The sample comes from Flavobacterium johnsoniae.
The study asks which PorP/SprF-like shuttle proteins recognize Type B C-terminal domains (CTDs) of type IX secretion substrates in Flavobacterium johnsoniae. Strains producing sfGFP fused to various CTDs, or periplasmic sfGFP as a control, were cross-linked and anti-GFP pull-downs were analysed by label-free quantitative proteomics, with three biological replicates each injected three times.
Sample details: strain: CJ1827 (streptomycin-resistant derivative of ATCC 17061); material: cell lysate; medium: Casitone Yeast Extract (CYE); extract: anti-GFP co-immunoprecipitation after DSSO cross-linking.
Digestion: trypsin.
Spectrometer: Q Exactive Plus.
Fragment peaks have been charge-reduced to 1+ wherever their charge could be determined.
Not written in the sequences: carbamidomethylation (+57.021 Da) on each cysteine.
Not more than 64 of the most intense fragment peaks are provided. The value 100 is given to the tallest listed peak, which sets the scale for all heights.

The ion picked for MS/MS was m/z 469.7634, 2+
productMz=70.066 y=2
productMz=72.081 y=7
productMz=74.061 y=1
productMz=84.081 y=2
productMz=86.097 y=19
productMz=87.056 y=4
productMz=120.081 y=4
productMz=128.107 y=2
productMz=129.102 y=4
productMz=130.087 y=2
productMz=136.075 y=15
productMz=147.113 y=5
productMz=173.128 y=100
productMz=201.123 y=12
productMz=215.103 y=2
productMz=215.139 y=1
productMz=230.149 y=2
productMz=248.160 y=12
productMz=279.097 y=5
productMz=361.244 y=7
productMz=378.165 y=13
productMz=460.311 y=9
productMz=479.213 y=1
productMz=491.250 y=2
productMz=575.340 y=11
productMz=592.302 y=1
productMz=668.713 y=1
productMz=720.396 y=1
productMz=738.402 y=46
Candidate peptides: {"SLYDVLTK": 0.99}
Modified residues: none
Elemental formula: C43H71N9O14
Mass error: +0.2 ppm
Bond coverage: 6 of 7
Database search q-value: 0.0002
Stretches of unproven order: S1-L2
Ion assignments:
y1	147.113
y2	248.160
y3	361.244
y4	460.311
y5	575.340
y6	738.402
b2	201.123
b4	479.213
y1-H2O	129.102
y1-NH3	130.087
y2-H2O	230.149
y6-H2O	720.396
a2	173.128
int DV	215.103
int LT	215.139
int YD	279.097
int YDV	378.165
int LYDV	491.250
imm V	72.081
imm T	74.061
imm K-NH3	84.081
imm L/I	86.097
imm Y	136.075